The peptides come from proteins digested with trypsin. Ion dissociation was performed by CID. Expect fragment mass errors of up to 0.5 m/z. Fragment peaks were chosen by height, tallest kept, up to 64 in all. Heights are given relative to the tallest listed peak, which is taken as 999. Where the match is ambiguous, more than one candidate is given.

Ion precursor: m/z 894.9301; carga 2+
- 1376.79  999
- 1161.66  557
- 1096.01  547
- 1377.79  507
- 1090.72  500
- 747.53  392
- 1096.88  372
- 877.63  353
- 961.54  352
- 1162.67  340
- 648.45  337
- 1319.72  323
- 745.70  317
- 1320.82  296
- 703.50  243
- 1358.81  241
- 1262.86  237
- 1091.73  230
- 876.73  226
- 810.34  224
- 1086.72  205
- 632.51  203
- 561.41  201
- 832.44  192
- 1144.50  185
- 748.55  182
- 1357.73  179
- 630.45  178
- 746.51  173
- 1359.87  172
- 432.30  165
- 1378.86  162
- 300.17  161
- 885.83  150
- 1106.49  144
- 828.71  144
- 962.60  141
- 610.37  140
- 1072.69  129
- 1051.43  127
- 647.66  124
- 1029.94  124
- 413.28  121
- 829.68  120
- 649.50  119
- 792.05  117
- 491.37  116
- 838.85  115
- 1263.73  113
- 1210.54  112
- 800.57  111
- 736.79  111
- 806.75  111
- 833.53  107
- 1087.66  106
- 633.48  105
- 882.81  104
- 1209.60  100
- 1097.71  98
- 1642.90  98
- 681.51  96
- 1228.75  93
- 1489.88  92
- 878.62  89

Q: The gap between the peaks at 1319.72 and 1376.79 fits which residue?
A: Gap 57.07: glycine (G), residue mass 57.02.

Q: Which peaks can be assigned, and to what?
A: y3 +WVK 432.30; y4 +E 561.41; y5 +A 632.51; y6 +A 703.50; y7 +E 832.44; y8 +E 961.54; y9 +E 1090.72; y10 +A 1161.66; y12 +GT 1319.72; y13 +G 1376.79; y14 +I 1489.88; y14^2 745.70; b3 +IGE 300.17; b4 +I 413.28; b11 1086.72; b13 +AA 1228.75; b14 +E 1357.73; b16 +WV 1642.90; b7-H2O 610.37; b8-H2O 681.51; a9 800.57; y5 13C 633.48; y7 13C 833.53; y8 13C 962.60; b11 13C 1087.66; y9 13C 1091.73; y10 13C 1162.67; y12 13C 1320.82; y13 13C 1377.79

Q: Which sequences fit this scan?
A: IGEIGGTAEEEAAEWVK (confidence 0.99)

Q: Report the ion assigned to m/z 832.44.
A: The peak at m/z 832.44 comes from y7, that is, the last 7 residues (EAAEWVK), charge 1+.

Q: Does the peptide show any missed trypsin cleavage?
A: Zero missed sites.

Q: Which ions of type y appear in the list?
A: y3, y4, y5, y6, y7, y8, y9, y10, y12, y13 and y14.